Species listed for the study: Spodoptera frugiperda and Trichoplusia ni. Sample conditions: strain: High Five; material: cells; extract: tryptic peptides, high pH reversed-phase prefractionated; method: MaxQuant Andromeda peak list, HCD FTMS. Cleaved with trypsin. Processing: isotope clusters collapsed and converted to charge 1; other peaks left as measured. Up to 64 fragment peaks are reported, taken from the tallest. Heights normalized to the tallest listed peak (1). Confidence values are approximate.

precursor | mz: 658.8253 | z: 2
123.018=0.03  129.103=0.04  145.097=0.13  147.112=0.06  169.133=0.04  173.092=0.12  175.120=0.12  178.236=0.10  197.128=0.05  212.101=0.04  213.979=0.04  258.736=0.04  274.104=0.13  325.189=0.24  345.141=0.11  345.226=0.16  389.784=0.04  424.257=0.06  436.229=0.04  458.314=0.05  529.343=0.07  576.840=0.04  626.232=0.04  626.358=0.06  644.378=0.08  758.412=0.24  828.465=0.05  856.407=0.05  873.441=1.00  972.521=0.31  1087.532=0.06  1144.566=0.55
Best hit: ATGDVDNDALAVR - very high
Elemental formula: C53H89N17O22
Precursor error: -0.6 ppm
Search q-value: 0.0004
Protein: Aspartate aminotransferase (LOC113493187, A0A7E5VEX4)
Location: 249-261
Measured neutral mass: 1315.636 Da
Peptide ends: one end was not made by the enzyme
Residues the ladder does not order: A1-T2, A11-V12
Annotated peaks:
175.120,y1
345.226,y3
458.314,y4
529.343,y5
644.378,y6
758.412,y7
873.441,y8
972.521,y9
1087.532,y10
1144.566,y11
173.092,b2
345.141,b4
626.358,y6-18
856.407,y8-17
212.101,b3-18
145.097,a2
274.104,int. TGD